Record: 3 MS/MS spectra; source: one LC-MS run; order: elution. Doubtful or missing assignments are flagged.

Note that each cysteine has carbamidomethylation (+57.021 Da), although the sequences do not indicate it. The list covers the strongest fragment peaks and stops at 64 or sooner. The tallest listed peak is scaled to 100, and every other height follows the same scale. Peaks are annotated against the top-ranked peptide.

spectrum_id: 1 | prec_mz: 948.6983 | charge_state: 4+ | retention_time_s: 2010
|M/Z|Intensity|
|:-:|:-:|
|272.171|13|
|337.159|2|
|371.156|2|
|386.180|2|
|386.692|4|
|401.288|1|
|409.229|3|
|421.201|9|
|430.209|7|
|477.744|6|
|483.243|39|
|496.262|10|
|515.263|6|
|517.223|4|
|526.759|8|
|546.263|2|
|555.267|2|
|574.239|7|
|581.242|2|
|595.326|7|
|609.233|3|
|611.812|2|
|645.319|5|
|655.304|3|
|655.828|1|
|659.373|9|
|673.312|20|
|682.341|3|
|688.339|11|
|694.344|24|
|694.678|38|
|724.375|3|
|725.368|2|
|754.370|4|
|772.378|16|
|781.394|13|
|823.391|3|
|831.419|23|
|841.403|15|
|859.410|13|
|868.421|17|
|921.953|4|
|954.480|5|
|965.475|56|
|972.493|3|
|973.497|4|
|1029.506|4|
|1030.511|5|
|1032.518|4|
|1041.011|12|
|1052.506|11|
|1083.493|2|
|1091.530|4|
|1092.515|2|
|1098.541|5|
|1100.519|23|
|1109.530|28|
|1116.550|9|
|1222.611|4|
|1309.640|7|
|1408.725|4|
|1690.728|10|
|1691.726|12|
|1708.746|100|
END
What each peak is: none made
Likeliest peptide: no reliable match

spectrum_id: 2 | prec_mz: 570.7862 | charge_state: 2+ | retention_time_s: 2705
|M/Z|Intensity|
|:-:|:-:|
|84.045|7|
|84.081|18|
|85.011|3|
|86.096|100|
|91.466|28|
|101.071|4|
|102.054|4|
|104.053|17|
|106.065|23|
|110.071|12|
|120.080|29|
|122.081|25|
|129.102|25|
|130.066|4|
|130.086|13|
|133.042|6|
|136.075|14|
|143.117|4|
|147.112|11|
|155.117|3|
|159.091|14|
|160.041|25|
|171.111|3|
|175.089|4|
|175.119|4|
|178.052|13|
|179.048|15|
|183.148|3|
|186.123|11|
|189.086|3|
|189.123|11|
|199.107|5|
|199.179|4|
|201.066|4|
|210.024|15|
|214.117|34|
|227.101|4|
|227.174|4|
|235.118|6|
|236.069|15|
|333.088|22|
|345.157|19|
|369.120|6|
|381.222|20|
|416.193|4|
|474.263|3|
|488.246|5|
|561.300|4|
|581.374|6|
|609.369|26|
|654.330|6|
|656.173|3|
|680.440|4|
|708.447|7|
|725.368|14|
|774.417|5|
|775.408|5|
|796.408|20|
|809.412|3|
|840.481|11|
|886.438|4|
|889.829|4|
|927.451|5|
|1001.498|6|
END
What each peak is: 147.112 [y1 +K], 381.222 [y3 +PH], 654.330 [y5 +LC], 725.368 [y6 +A], 796.408 [y7 +A], 927.451 [y8 +M], 214.117 [b2 +(carb)-GL], 345.157 [b3 +M], 416.193 [b4 +A], 129.102 [y1-H2O], 130.086 [y1-NH3], 186.123 [a2], 84.081 [immonium K-NH3], 86.096 [immonium L/I], 104.053 [immonium M], 110.071 [immonium H], 133.042 [immonium C(cam)]
Likeliest peptide: (carb)-GLMAALCPHK
Reliability: fairly high, 85%
Precursor mass error: -0.1 ppm
Cleavages seen: 6 of 9
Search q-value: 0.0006

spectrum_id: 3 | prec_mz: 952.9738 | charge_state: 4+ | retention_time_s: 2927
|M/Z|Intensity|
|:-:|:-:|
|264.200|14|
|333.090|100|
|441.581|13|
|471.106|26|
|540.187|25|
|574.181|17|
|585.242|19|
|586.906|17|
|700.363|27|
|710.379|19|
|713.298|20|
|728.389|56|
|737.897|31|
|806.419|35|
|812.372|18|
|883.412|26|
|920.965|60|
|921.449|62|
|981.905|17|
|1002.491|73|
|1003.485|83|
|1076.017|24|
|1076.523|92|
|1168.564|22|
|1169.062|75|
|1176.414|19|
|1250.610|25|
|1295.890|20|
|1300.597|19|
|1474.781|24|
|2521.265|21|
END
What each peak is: 806.419 [y13++], 920.965 [y16++ +GGD], 1002.491 [y17++ +Y], 1076.017 [y18++ +F], 1168.564 [y20++ +GQ], 1300.597 [y22++ +TY], 728.389 [b7], 710.379 [b7-H2O], 1003.485 [b19-H2O++], 1076.523 [y18++ isotope], 1169.062 [y20++ isotope]
Likeliest peptide: IEGSNKVPVDPATYGQFYGGDSYIILYNYRHGGR selected as M+2
Reliability: low, 60%

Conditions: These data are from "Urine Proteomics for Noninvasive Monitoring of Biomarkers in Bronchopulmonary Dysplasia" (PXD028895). Organism(s): Homo sapiens. Feasibility study of urine proteomics in extremely low gestational age newborns at risk for bronchopulmonary dysplasia, using urine collected within 72 hours of birth. About half of the infants later developed bronchopulmonary dysplasia and half served as controls. Digestion enzyme: trypsin. How were the spectra acquired? On Q Exactive, using HCD.